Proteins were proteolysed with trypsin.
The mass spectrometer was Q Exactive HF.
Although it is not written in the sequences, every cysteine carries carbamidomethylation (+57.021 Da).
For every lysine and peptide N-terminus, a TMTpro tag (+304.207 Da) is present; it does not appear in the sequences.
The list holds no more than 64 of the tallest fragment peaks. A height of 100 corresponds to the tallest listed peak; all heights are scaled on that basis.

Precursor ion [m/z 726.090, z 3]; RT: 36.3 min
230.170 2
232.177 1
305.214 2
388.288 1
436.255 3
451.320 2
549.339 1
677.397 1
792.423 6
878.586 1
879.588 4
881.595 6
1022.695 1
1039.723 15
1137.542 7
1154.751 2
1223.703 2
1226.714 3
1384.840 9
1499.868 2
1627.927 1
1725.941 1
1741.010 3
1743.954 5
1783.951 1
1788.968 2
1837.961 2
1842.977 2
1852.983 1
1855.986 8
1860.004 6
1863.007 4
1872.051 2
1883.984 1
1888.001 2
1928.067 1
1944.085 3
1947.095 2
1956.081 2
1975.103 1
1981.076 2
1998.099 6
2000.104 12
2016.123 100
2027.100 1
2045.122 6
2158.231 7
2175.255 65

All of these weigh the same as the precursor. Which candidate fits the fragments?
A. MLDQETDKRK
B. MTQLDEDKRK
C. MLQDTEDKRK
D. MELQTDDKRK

Answer: C, MLQDTEDKRK. Matched ions (b and y): 11 for A, 7 for B, 13 for C and 7 for D.

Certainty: firm
Matched peaks:
y3	1039.723
y6	1384.840
b7	1137.542
b4	792.423
y9	1741.010
b1	436.255
intact tag	305.214
y1	451.320
y4	1154.751
y7	1499.868
b2	549.339
b9	1725.941
y8	1627.927
y3-NH3	1022.695
b3	677.397